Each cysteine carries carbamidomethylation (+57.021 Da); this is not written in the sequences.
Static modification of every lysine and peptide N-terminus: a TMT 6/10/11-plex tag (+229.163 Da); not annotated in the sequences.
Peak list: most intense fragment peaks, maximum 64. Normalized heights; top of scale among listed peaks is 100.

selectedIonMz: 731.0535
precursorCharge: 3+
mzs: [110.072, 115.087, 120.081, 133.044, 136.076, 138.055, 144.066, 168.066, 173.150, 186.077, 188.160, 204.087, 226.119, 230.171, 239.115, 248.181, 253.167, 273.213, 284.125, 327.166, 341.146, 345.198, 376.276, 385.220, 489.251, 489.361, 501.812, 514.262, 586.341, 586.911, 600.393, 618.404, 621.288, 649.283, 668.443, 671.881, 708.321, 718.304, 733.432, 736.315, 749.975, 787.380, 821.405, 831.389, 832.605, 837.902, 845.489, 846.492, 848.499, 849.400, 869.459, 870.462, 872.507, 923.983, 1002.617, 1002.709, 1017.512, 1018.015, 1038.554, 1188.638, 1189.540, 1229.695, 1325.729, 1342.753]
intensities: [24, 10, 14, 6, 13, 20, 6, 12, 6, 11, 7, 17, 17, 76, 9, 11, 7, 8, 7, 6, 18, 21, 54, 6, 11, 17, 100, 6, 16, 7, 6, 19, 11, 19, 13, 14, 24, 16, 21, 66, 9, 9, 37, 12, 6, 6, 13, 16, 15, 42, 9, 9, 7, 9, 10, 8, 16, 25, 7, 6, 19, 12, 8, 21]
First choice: N[+0.9840]GSCSIPQDLRDEIK, near certain
Mods: deamidation on N1
Elemental formula: C86[13C]8H157N23[15N]2O32S
Intensity explained: 65%
Backbone bonds with an ion: 10 of 14
Order not shown by the fragments: G2-S3, P7-D9, L10-R11
Explained peaks: 376.276 y1 | 489.361 y2 | 618.404 y3 | 733.432 y4 | 1002.617 y6 | 501.812 y6++ | 1342.753 y9 | 671.881 y9++ | 923.983 y14++ | 345.198 b1 | 489.251 b3 | 649.283 b4 | 736.315 b5 | 849.400 b6 | 1189.540 b9 | 787.380 b12++ | 600.393 y3-H2O | 872.507 y5-NH3 | 1325.729 y9-NH3 | 718.304 b5-H2O | 831.389 b6-H2O | 621.288 a4 | 708.321 a5 | 821.405 a6 | 226.119 int. PQ | 341.146 int. PQD | 385.220 int. DLR | 514.262 int. LRDE | 133.044 Imm-C(cam) | 230.171 tag ion

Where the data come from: Species sampled: Mus musculus. The sample: strain: C57BL/6J; material: pancreatic islets.